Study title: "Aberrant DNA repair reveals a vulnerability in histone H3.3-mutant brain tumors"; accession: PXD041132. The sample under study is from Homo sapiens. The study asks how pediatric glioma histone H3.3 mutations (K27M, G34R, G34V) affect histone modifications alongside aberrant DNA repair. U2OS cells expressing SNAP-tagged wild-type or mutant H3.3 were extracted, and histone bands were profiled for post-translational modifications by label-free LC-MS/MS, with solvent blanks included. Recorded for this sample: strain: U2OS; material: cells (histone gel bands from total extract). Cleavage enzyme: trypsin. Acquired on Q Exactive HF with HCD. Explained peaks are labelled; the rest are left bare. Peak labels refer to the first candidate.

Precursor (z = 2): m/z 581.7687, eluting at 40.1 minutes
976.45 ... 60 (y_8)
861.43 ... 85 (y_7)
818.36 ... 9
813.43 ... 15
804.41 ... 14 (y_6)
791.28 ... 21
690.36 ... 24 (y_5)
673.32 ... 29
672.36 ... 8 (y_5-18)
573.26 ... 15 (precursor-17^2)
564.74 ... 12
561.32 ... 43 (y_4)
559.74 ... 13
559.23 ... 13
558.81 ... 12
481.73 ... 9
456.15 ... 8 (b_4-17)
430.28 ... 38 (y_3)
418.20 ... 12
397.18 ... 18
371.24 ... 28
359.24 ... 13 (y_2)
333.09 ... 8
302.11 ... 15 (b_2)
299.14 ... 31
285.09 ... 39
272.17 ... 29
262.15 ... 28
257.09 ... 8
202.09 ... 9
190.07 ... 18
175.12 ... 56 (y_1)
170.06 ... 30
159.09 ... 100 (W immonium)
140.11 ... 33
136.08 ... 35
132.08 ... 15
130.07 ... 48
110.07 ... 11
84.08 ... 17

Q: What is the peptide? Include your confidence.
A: WDGNEMAK[Propionyl]R, 90%